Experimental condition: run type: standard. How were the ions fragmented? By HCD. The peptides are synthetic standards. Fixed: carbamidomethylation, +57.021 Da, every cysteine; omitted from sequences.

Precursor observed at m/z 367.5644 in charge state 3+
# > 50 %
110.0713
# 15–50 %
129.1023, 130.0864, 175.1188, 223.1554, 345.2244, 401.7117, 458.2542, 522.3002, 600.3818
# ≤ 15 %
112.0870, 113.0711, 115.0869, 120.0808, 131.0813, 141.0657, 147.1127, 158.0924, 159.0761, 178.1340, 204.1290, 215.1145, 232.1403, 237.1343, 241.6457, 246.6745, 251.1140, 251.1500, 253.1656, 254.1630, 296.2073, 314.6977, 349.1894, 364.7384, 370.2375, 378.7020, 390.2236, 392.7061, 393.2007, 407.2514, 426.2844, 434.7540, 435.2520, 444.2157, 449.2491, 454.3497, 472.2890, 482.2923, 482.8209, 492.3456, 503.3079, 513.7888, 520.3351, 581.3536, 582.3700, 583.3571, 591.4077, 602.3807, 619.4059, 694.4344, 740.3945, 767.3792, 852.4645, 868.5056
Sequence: HIRLVHLGR
Chance of being right: 99%
Modified residues: none
Molecular formula: C49H85N19O10
Precursor error: -1.2 ppm
Intensity explained: 41%
Backbone bonds with an ion: 7 of 8
Order taken from the database: H1-I2
Assigned peaks: 110.0713 [immonium H] | 112.0870 [immonium R-NH3] | 158.0924 [y1-NH3] | 175.1188 [y1] | 204.1290 [b3^2] | 215.1145 [y2-NH3] | 223.1554 [a2] | 232.1403 [y2] | 241.6457 [y4^2] | 251.1500 [b2] | 345.2244 [y3] | 390.2236 [b3-NH3] | 407.2514 [b3] | 503.3079 [b4-NH3] | 520.3351 [b4] | 581.3536 [y5] | 591.4077 [a5] | 602.3807 [b5-NH3] | 619.4059 [b5] | 694.4344 [y6]